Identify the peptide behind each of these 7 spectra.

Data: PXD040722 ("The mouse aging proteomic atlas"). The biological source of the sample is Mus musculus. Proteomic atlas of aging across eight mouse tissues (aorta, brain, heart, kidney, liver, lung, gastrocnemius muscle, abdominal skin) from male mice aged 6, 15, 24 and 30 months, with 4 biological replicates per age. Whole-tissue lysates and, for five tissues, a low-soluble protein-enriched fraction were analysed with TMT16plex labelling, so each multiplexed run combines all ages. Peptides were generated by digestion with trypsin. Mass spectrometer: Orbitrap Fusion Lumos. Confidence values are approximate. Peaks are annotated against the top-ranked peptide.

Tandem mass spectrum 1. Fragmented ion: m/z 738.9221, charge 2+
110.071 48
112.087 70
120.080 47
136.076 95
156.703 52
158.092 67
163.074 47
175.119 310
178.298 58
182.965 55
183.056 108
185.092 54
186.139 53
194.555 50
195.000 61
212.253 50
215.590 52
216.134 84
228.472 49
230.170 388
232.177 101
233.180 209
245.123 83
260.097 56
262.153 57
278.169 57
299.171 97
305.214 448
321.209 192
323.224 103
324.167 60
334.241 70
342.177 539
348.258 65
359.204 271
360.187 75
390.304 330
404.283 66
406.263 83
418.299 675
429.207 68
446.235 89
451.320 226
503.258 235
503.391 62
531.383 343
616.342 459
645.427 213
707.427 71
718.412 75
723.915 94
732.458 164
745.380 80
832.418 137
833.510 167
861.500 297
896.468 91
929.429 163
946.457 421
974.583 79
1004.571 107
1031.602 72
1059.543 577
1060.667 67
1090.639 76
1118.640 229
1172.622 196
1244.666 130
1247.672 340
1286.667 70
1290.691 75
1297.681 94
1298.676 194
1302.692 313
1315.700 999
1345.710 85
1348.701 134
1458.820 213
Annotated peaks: 175.119 -> y1 | 262.153 -> y2 | 359.204 -> y3 | 446.235 -> y4 | 503.258 -> y5 | 616.342 -> y6 | 745.380 -> y7 | 832.418 -> y8 | 946.457 -> y9 | 1059.543 -> y10 | 418.299 -> b1 | 531.383 -> b2 | 645.427 -> b3 | 732.458 -> b4 | 861.500 -> b5 | 974.583 -> b6 | 1031.602 -> b7 | 1118.640 -> b8 | 158.092 -> y1-NH3 | 245.123 -> y2-NH3 | 342.177 -> y3-NH3 | 429.207 -> y4-NH3 | 929.429 -> y9-NH3 | 390.304 -> a1 | 503.391 -> a2 | 833.510 -> a5 | 1090.639 -> a8 | 185.092 -> internal SP | 112.087 -> immonium R-NH3 | 305.214 -> tag ion
Best hit: [TMTpro]-LINSELGSPSR
ID confidence: 99%
Error: +1.9 ppm

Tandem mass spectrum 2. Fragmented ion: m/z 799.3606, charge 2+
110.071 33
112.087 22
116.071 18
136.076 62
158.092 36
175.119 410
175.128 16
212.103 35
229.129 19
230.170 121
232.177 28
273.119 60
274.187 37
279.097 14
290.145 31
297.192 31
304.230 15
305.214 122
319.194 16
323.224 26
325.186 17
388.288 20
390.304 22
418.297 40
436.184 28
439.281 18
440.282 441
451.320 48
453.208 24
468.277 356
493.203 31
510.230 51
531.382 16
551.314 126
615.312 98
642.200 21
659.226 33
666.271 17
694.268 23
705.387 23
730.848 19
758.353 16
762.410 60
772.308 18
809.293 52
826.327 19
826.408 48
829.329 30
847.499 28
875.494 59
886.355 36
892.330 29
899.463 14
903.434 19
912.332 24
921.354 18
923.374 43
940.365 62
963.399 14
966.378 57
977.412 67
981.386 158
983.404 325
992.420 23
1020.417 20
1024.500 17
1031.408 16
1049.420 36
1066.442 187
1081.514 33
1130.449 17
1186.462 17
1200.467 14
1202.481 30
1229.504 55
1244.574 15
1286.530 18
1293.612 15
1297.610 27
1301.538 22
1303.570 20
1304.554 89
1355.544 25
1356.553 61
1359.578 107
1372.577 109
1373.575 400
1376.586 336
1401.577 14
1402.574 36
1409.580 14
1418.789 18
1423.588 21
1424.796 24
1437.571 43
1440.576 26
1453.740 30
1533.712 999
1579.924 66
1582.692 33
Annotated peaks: 175.119 -> y1 | 290.145 -> y2 | 453.208 -> y3 | 510.230 -> y4 | 659.226 -> y5 | 772.308 -> y6 | 829.329 -> y7 | 886.355 -> y8 | 983.404 -> y9 | 1130.449 -> y10 | 468.277 -> b1 | 615.312 -> b2 | 826.408 -> b5 | 1423.588 -> b10 | 158.092 -> y1-NH3 | 273.119 -> y2-NH3 | 436.184 -> y3-NH3 | 493.203 -> y4-NH3 | 642.200 -> y5-NH3 | 966.378 -> y9-NH3 | 1066.442 -> y10-CH4SO | 551.314 -> b2-CH4SO | 705.387 -> b4-CH4SO | 762.410 -> b5-CH4SO | 875.494 -> b6-CH4SO | 1081.514 -> b8-CH4SO | 1244.574 -> b9-CH4SO | 440.282 -> a1 | 212.103 -> internal PGG | 325.186 -> internal PGGL | 112.087 -> immonium R-NH3 | 136.076 -> immonium Y | 305.214 -> tag ion
Best hit: [+304.2071]-YM[+15.9949]PGGLC[+45.9877]GYDR
ID confidence: 90%

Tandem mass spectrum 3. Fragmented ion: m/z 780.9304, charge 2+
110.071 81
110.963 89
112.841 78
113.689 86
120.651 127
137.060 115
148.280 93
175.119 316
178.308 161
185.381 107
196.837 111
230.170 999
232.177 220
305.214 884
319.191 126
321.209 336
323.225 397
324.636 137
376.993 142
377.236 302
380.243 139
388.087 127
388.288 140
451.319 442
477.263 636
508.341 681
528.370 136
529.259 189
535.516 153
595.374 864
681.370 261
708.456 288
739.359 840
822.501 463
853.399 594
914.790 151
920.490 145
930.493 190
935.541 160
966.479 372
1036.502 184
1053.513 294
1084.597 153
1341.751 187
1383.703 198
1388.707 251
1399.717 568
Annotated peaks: 451.319 -> y1 | 508.341 -> y2 | 595.374 -> y3 | 708.456 -> y4 | 822.501 -> y5 | 1084.597 -> y7 | 477.263 -> b2 | 739.359 -> b4 | 853.399 -> b5 | 966.479 -> b6 | 1053.513 -> b7 | 305.214 -> tag ion
Best hit: [TMTpro]-GDFDNLSGK[TMTpro]
ID confidence: 99%
Error: +1.4 ppm

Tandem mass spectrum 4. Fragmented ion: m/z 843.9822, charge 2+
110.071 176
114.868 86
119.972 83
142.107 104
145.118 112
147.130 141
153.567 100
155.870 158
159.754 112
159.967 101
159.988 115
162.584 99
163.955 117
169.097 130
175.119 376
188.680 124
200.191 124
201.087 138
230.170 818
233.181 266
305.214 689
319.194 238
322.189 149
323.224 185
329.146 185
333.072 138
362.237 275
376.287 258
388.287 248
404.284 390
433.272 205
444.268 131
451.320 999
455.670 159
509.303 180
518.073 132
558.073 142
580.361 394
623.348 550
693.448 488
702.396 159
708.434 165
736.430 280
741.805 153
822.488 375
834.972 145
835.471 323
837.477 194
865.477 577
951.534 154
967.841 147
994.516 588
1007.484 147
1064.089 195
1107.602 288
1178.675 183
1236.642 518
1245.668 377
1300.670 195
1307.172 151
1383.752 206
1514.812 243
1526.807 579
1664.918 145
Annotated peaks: 451.320 -> y1 | 580.361 -> y2 | 693.448 -> y3 | 822.488 -> y4 | 951.534 -> y5 | 362.237 -> b1 | 509.303 -> b2 | 623.348 -> b3 | 736.430 -> b4 | 865.477 -> b5 | 994.516 -> b6 | 1107.602 -> b7 | 1236.642 -> b8 | 708.434 -> a4 | 837.477 -> a5 | 834.972 -> precursor-H2O++ | 835.471 -> precursor-NH3++ | 305.214 -> tag ion
Best hit: [TMTpro]-GFNLEELEK[TMTpro]
ID confidence: 99%
Error: +0.8 ppm

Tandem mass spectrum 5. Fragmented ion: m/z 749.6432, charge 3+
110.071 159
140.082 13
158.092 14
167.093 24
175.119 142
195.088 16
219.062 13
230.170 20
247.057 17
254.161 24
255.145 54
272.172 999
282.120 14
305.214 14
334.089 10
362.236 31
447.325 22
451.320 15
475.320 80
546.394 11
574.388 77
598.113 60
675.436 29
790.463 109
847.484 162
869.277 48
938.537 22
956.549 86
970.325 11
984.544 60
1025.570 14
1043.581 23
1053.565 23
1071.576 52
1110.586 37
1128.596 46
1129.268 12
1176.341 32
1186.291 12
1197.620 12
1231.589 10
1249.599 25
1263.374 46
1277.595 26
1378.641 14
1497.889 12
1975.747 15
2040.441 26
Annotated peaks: 175.119 -> y1 | 272.172 -> y2 | 869.277 -> y7 | 970.325 -> y8 | 1176.341 -> y10 | 1263.374 -> y11 | 362.236 -> b1 | 475.320 -> b2 | 574.388 -> b3 | 675.436 -> b4 | 790.463 -> b5 | 847.484 -> b6 | 984.544 -> b7 | 1071.576 -> b8 | 1128.596 -> b9 | 1277.595 -> b10 | 1378.641 -> b11 | 1975.747 -> b16 | 158.092 -> y1-NH3 | 254.161 -> y2-H2O | 255.145 -> y2-NH3 | 1053.565 -> b8-H2O | 1110.586 -> b9-H2O | 447.325 -> a2 | 546.394 -> a3 | 956.549 -> a7 | 1043.581 -> a8 | 1249.599 -> a10 | 167.093 -> internal GH-CO | 195.088 -> internal GH | 219.062 -> internal PC[+45.9877]-CO | 247.057 -> internal PC[+45.9877] | 282.120 -> internal GHS | 334.089 -> internal PC[+45.9877]S | 598.113 -> internal PC[+45.9877]SC[+45.9877]D | 110.071 -> immonium H | 305.214 -> tag ion
Best hit: [+304.2071]-GIVTDGHSGC[+45.9877]TPC[+45.9877]SC[+45.9877]DPR
ID confidence: 90%

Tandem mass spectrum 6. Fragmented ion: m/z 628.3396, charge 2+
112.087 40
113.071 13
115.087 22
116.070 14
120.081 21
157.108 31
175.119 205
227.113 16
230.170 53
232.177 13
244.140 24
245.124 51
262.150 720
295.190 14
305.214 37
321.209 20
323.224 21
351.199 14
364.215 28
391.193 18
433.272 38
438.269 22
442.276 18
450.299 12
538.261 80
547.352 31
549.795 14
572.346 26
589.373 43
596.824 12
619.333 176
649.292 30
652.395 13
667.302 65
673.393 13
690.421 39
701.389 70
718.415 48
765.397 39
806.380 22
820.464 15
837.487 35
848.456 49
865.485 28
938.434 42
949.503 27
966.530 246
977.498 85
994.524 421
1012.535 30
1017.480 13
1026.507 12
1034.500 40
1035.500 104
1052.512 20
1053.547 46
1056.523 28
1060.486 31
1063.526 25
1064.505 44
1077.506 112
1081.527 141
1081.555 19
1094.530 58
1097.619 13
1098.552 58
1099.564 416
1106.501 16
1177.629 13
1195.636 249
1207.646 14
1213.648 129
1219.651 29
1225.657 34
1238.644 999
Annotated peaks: 175.119 -> y1 | 262.150 -> y2 | 391.193 -> y3 | 538.261 -> y4 | 667.302 -> y5 | 433.272 -> b1 | 589.373 -> b2 | 718.415 -> b3 | 865.485 -> b4 | 994.524 -> b5 | 1081.555 -> b6 | 157.108 -> y1-H2O | 244.140 -> y2-H2O | 245.124 -> y2-NH3 | 649.292 -> y5-H2O | 806.380 -> y6-NH3 | 572.346 -> b2-NH3 | 701.389 -> b3-NH3 | 848.456 -> b4-NH3 | 977.498 -> b5-NH3 | 690.421 -> a3 | 837.487 -> a4 | 966.530 -> a5 | 619.333 -> precursor-H2O++ | 112.087 -> immonium R-NH3 | 120.081 -> immonium F | 305.214 -> tag ion
Best hit: [TMTpro]-QREFESR
ID confidence: 99%
Error: +0.4 ppm

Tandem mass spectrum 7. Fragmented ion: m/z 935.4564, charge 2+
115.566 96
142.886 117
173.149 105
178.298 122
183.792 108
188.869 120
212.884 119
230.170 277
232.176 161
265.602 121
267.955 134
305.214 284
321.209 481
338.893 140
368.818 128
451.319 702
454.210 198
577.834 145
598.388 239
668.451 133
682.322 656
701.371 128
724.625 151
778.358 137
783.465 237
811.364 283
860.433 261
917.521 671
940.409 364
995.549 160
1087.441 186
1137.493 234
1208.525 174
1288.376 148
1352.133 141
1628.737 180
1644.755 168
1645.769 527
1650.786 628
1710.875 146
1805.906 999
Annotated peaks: 451.319 -> y1 | 598.388 -> y2 | 783.465 -> y4 | 454.210 -> b1 | 682.322 -> b3 | 811.364 -> b4 | 940.409 -> b5 | 1087.441 -> b6 | 995.549 -> y6-CH4SO | 1137.493 -> b7-CH4SO | 1208.525 -> b8-CH4SO | 305.214 -> tag ion
Best hit: [+304.2071]-C[+45.9877]LDEEM[+15.9949]NAFK[+304.2071]
ID confidence: 90%